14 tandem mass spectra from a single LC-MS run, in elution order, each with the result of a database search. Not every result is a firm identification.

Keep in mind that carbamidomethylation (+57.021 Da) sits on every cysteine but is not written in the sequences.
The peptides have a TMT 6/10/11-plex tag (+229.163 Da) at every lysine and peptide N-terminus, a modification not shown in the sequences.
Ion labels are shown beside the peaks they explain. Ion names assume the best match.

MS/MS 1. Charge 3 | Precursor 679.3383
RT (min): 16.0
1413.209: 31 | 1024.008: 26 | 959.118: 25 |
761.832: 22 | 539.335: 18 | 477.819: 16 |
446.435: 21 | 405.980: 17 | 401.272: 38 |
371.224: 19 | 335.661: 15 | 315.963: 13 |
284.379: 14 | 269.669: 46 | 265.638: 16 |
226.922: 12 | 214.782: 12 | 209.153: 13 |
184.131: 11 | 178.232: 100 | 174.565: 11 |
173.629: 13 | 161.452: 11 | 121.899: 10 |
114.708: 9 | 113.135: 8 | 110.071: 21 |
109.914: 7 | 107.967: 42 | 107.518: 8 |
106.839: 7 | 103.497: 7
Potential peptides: no confident match

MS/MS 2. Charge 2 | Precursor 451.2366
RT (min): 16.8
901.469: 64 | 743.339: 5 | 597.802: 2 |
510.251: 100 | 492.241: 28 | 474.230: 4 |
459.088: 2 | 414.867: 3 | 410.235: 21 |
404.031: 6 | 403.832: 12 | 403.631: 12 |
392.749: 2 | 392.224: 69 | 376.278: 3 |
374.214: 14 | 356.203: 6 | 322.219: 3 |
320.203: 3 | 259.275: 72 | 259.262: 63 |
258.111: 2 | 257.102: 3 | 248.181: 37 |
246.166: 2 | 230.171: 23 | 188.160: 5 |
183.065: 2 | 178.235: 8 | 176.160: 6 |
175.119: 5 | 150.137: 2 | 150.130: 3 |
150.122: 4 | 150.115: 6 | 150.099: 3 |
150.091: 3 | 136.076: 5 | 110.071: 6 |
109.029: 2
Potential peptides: unassigned

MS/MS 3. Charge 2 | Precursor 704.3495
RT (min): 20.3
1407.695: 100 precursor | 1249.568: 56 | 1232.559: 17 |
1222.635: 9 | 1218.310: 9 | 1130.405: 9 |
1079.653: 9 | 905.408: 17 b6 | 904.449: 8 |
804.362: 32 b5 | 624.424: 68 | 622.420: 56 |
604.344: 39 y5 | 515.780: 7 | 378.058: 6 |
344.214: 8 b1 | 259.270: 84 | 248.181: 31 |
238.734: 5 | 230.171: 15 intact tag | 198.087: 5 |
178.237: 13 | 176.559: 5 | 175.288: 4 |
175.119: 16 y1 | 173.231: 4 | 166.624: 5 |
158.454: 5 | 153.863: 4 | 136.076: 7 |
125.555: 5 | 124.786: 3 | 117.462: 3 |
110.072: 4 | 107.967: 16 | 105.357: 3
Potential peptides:
1. NESEDTLTNR (favoured)

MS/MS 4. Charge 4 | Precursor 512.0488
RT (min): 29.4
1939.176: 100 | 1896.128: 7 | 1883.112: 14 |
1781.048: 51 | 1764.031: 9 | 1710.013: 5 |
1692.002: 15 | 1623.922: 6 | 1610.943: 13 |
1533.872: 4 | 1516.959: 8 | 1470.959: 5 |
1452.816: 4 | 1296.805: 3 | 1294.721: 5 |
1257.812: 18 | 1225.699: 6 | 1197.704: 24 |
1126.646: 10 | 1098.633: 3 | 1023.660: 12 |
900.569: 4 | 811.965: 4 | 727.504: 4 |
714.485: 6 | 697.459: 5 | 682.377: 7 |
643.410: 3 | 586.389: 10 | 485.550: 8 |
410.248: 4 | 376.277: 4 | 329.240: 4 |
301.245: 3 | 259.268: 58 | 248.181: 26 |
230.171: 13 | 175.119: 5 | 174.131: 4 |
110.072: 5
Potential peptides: no reliable match

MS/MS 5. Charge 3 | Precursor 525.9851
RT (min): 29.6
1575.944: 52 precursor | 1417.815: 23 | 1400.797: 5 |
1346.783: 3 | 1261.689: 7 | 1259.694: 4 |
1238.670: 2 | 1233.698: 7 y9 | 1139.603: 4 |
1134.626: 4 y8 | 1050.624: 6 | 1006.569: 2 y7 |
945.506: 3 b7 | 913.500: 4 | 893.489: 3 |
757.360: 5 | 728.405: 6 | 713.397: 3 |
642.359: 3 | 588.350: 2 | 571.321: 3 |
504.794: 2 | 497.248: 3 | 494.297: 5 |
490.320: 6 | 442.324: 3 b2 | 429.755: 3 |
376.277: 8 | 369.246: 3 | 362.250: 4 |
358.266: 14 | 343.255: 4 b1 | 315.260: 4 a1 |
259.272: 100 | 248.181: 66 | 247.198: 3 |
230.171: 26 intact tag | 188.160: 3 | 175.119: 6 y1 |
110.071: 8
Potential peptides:
1. LVQGCTGVKR (probable)

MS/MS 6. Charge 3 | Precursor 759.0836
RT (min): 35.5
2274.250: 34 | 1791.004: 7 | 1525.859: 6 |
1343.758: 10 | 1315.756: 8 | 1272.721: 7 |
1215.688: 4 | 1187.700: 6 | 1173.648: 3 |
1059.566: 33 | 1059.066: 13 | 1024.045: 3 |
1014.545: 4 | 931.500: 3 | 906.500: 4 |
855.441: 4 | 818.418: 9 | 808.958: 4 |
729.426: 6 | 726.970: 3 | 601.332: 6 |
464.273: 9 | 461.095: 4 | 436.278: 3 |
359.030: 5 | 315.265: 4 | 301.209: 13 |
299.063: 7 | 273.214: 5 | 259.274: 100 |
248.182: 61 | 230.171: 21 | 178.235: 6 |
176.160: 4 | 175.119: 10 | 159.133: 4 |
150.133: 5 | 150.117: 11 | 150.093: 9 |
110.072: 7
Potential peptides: unknown

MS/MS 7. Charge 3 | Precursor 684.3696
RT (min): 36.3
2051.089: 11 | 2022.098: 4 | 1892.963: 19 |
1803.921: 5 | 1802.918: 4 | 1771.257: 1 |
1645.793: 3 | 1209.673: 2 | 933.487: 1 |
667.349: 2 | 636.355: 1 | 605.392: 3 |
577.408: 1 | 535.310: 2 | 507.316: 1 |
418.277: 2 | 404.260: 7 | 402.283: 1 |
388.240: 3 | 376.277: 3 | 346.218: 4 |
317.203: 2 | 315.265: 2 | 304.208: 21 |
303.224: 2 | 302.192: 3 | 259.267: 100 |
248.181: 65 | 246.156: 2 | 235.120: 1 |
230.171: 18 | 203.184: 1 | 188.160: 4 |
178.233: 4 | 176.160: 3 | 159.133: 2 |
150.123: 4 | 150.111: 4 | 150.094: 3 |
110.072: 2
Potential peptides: not identified

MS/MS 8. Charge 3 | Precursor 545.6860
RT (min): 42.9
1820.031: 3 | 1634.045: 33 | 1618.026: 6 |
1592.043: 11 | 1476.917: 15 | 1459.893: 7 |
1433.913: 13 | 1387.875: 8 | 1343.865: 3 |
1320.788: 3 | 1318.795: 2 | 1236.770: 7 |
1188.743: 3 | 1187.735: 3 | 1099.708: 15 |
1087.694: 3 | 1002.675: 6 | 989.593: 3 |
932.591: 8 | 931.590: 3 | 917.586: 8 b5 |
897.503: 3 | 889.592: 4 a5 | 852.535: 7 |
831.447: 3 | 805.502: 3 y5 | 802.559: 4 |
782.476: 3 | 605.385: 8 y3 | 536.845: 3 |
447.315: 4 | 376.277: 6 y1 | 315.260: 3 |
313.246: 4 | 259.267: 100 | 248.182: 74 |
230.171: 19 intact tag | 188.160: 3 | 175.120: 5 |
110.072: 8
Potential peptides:
1. KGVSSLTQK (favoured)

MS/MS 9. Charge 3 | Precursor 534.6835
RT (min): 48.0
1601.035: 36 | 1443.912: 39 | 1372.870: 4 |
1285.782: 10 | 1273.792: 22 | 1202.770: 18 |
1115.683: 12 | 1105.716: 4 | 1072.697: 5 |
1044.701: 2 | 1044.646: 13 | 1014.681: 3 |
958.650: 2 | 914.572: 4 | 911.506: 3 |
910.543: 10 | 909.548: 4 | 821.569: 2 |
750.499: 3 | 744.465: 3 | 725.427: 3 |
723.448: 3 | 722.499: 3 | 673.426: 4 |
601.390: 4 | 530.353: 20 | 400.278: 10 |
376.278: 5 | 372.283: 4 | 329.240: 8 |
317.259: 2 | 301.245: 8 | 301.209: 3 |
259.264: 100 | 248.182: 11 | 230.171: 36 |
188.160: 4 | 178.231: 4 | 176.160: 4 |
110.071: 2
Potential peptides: unknown

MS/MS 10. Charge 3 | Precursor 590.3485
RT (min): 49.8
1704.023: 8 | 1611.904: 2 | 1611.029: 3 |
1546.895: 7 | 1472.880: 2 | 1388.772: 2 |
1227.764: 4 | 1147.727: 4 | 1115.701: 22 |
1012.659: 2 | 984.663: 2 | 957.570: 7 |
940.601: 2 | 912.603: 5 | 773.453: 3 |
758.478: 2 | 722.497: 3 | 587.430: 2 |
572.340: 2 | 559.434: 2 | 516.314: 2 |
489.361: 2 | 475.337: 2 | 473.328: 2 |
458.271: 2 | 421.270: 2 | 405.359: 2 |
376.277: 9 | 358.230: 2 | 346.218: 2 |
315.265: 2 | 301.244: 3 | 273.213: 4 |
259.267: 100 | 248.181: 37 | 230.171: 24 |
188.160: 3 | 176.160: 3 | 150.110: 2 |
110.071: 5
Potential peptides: unknown

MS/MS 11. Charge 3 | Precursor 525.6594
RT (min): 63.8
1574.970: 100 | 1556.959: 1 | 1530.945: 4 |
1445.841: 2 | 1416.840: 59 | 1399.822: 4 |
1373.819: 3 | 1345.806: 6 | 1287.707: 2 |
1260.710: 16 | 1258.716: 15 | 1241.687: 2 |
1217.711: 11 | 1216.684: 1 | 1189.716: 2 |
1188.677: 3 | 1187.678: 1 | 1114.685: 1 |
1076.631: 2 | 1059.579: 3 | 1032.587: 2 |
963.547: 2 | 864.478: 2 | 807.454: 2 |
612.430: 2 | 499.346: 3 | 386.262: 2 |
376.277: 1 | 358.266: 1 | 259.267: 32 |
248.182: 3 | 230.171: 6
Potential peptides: no reliable match

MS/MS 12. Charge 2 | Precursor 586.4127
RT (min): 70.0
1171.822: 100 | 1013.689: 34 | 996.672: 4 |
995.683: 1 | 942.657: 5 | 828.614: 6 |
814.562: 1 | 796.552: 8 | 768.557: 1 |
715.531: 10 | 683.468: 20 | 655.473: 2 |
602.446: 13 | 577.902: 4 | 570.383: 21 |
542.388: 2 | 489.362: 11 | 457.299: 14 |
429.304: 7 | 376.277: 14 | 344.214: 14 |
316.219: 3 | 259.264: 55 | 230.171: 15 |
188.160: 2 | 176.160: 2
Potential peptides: no peptide assigned

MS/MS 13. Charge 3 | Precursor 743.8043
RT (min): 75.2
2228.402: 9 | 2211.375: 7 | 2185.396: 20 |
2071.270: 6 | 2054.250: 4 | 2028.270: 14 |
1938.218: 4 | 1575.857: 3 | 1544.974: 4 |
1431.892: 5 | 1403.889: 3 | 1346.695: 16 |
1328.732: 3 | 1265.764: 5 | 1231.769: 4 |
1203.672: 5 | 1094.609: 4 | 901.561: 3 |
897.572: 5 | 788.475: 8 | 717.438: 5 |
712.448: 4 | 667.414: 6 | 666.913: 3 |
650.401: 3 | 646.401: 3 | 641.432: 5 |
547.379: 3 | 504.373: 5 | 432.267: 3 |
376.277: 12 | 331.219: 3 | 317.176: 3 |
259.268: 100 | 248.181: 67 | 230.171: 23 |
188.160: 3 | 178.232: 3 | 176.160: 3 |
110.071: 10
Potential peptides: no confident match

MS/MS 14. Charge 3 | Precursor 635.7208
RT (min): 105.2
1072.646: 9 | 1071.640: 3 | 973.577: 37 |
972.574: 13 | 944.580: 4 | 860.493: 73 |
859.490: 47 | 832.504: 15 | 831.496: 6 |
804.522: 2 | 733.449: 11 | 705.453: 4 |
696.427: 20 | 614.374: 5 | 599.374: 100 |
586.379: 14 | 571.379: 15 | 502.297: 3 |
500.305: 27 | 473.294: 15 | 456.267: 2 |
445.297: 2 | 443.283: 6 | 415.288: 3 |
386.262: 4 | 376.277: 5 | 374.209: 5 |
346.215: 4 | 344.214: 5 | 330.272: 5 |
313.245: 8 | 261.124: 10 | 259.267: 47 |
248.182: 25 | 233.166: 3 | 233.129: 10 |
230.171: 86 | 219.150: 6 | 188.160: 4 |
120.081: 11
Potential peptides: no peptide assigned

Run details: The sample was sourced from Bacillus subtilis PY79. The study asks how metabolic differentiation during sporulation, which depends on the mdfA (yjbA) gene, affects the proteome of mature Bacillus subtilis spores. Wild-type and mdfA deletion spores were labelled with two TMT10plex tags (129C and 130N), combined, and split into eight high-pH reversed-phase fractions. The sample: strain: PY79; material: mature spores; extract: high pH reversed-phase peptide fraction; fraction: 8. The sample was digested using trypsin. MS/MS acquired on Orbitrap Fusion.